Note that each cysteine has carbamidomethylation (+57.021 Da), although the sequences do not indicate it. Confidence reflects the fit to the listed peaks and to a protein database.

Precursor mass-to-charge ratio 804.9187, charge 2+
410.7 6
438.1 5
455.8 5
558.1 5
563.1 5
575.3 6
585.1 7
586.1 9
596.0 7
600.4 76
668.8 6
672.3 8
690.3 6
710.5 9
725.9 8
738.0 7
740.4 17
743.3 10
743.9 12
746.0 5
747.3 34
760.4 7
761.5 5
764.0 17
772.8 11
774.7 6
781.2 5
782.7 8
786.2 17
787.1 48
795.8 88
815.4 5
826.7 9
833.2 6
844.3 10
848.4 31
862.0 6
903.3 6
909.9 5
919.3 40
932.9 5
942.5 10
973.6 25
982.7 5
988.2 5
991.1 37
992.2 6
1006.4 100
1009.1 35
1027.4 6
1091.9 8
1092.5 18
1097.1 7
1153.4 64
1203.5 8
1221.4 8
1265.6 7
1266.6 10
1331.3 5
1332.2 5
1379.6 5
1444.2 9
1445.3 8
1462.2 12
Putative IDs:
  QTLLFSATM[Oxidation]PDQIK (near certain)
Modified residues: oxidation on M9
Formula: C71H117N17O23S
Precursor error: -0.0 ppm
Bond coverage: 9 of 13
From protein: DEAD-box ATP-dependent RNA helicase CshA (cshA, A0A2T5IF61)
Measured neutral mass: 1607.823 Da
Peak labels: 600.4: y5 | 747.3: y6 | 848.4: y7 | 919.3: y8 | 1006.4: y9 | 1153.4: y10 | 1266.6: y11 | 1379.6: y12 | 690.3: b6 | 1009.1: b9 | 1221.4: b11 | 438.1: b4-H2O | 586.1: b5-NH3 | 672.3: b6-H2O | 743.3: b7-H2O | 844.3: b8-H2O | 1203.5: b11-H2O | 575.3: a5 | 795.8: prec-H2O^2

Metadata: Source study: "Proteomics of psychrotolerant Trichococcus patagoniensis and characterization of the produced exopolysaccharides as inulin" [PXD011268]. Sample source (organism): Trichococcus patagoniensis. Proteins were cut into peptides with trypsin. Data were collected with CID fragmentation on LTQ Orbitrap. Fragments were measured at unit resolution, so match them within 0.5 m/z.